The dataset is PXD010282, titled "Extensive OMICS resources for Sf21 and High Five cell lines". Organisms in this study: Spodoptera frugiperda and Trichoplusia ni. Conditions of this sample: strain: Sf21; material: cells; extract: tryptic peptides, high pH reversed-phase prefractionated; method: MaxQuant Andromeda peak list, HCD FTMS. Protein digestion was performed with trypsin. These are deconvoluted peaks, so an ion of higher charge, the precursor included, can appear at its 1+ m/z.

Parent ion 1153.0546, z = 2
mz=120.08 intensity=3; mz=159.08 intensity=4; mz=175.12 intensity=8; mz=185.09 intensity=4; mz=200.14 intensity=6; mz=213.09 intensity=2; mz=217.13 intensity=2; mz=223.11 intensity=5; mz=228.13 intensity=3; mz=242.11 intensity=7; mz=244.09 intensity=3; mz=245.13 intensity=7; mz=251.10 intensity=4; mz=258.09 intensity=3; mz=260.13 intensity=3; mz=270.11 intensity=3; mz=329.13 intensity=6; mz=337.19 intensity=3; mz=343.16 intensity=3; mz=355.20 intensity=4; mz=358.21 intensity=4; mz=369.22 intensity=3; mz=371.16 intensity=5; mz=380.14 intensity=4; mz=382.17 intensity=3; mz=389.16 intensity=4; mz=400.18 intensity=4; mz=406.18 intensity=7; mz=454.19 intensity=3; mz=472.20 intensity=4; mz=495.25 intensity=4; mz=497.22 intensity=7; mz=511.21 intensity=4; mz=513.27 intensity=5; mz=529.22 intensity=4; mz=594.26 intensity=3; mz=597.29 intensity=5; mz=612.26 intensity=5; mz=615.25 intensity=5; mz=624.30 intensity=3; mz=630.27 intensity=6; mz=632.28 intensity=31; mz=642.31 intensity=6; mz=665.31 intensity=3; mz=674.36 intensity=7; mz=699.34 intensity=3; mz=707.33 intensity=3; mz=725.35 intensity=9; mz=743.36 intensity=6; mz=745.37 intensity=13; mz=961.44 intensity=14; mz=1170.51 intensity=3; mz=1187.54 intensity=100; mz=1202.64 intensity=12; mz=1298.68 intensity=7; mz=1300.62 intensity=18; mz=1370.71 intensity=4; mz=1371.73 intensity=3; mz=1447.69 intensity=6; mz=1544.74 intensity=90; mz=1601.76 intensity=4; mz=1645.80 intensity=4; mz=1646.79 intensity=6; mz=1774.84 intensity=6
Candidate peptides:
1. IGTTGTETPFLPESELPEC[+57.0215]AR	near certain
Modifications: carbamidomethylation on C19; Error: +0.1 ppm; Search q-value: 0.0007; Neutral mass: 2304.095 Da
Matched peaks: 175.12: y1, 406.18: y3, 632.28: y5, 745.37: y6, 961.44: y8, 1187.54: y10, 1300.62: y11, 1447.69: y12, 1544.74: y13, 1645.80: y14, 1774.84: y15, 389.16: y3-NH3, 615.25: y5-NH3, 1170.51: y10-NH3, 355.20: b4-H2O, 513.27: b6-H2O, 642.31: b7-H2O, 743.36: b8-H2O, 159.08: internal-GT, 217.13: internal-PF-CO, 242.11: internal-GTT-H2O, 245.13: internal-PF, 260.13: internal-GTT, 358.21: internal-PFL, 120.08: Imm-F